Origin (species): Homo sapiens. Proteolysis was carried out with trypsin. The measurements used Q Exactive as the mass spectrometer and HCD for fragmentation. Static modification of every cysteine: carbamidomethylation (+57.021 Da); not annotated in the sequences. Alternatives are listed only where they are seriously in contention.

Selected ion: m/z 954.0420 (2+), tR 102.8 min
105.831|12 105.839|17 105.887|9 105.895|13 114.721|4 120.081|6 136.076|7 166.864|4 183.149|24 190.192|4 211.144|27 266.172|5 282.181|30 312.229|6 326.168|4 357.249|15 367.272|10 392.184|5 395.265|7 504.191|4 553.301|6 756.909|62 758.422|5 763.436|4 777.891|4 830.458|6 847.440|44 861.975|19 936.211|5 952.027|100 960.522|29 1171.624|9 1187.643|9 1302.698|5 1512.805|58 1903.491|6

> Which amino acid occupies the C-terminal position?
Residue: lysine (K).

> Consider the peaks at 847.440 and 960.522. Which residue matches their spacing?
A residue mass of 113.084, that of leucine or isoleucine (L/I), matches the observed gap of 113.082.

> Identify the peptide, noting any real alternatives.
LAPLPLDNILPFMDPLK
Assignment confidence: 99%

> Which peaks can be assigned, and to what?
imm(F) = 120.081, int. PL-CO = 183.149, int. PL = 211.144, b3 = 282.181, int. PLD = 326.168, y3 = 357.249, a4 = 367.272, b4 = 395.265, y13^2+ = 756.909, y7 = 847.440, y15^2+ = 861.975, y8 = 960.522, y10 = 1187.643, y13 = 1512.805

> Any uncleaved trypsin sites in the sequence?
Missed sites: 0.